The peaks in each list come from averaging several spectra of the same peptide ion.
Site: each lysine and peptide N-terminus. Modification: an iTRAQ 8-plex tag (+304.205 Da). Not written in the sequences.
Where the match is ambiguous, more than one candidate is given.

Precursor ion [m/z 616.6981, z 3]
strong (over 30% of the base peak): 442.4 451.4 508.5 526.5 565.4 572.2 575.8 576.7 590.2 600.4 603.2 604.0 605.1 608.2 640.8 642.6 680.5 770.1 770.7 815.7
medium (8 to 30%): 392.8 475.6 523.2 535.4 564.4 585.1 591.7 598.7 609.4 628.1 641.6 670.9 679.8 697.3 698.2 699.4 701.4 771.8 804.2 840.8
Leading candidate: HQLITATVN[Deamidated]GGK (confidence 0.98)
Mods: deamidation on N9 | Elemental formula: C67[13C]14H138N22[15N]2O24 | Calculated monoisotopic mass: 1847.0726 Da | Explained intensity: 29%
Annotation: 451.4 is y1 | 508.5 is y2 | 565.4 is y3 | 680.5 is y4 | 442.4 is b1 | 535.4 is b7 2+ | 585.1 is b8 2+ | 642.6 is b9 2+ | 670.9 is b10 2+ | 699.4 is b11 2+

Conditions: The specimen is from Arabidopsis thaliana. Frag. method: CID. Fragment m/z values are accurate only to about 0.5.